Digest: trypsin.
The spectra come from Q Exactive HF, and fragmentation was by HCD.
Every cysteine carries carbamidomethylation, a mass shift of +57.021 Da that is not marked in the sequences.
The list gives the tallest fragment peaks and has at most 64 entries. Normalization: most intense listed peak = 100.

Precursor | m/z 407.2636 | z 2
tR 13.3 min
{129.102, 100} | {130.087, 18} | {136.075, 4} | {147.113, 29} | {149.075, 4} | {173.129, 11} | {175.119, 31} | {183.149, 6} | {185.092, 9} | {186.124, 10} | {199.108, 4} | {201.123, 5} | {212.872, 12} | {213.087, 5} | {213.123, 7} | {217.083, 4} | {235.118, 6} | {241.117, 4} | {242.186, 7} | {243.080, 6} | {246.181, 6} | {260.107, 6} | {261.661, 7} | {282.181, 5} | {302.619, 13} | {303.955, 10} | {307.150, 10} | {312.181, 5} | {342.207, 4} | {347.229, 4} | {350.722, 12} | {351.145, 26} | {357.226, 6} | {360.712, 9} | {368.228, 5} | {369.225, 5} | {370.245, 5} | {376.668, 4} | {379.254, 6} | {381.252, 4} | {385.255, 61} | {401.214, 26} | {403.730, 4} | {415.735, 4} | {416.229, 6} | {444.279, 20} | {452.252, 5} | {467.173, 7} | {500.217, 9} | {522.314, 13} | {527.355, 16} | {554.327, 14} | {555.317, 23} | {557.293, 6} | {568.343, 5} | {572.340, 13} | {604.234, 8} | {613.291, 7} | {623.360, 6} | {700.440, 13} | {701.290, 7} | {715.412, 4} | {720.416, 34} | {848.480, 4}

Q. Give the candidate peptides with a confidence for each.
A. IKQPTVK
How sure: almost certain, 99%

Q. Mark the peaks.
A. y1 at 147.113; y2 at 246.181; y3 at 347.229; y4 at 444.279; y5 at 572.340; y6 at 700.440; y6++ at 350.722; b2 at 242.186; b3 at 370.245; b5 at 568.343; y1-H2O at 129.102; y1-NH3 at 130.087; y5-H2O at 554.327; y5-NH3 at 555.317; y6-NH3++ at 342.207